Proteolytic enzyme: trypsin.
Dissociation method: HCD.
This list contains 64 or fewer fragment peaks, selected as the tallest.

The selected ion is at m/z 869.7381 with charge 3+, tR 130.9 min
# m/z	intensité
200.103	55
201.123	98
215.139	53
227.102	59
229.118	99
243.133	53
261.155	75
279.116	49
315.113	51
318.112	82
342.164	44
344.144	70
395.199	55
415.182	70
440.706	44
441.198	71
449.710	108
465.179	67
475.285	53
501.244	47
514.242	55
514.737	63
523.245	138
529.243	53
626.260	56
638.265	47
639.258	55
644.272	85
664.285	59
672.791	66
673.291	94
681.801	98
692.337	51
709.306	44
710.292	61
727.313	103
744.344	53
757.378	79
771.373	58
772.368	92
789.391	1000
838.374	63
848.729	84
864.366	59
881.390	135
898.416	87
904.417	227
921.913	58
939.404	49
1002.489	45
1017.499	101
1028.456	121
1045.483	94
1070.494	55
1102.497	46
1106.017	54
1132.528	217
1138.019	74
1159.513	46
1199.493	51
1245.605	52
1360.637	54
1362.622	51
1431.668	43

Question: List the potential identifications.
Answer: QQFHDAK(carb)FMADIDLDPGC(cam)TLNK
Assignment confidence: highly likely, 90%
Other candidates: (carb)-QQFHDAKFMADIDLDPGC(cam)TLNK (less likely, 10%)

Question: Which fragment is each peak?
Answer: internal DI-CO at 201.123, internal TL at 215.139, internal DI at 229.118, y2+ at 261.155, internal FM at 279.116, internal PGC(cam) at 315.113, internal MAD at 318.112, internal DID at 344.144, y7++ at 395.199, internal ADID at 415.182, b7-H2O++ at 440.706, b7-NH3++ at 441.198, b7++ at 449.710, internal FMAD at 465.179, y4+ at 475.285, b8-H2O++ at 514.242, b8-NH3++ at 514.737, b8++ at 523.245, internal PGC(cam)TL at 529.243, b5-H2O+ at 638.265, b11-H2O++ at 672.791, b11-H2O++ isotope at 673.291, b11++ at 681.801, y6+ at 692.337, b6-H2O+ at 709.306, b6-NH3+ at 710.292, b6+ at 727.313, y7-H2O+ at 771.373, y7-NH3+ at 772.368, y7+ at 789.391, b7-NH3+ at 881.390, b7+ at 898.416, y8+ at 904.417, y9+ at 1017.499, b8-NH3+ at 1028.456, b8+ at 1045.483, y19++ at 1102.497, y10+ at 1132.528, y11+ at 1245.605, y12+ at 1360.637, y13+ at 1431.668

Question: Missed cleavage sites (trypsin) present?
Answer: Zero missed sites.

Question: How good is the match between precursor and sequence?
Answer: The mass error is +1.2 ppm, as the calculated m/z is 869.7371.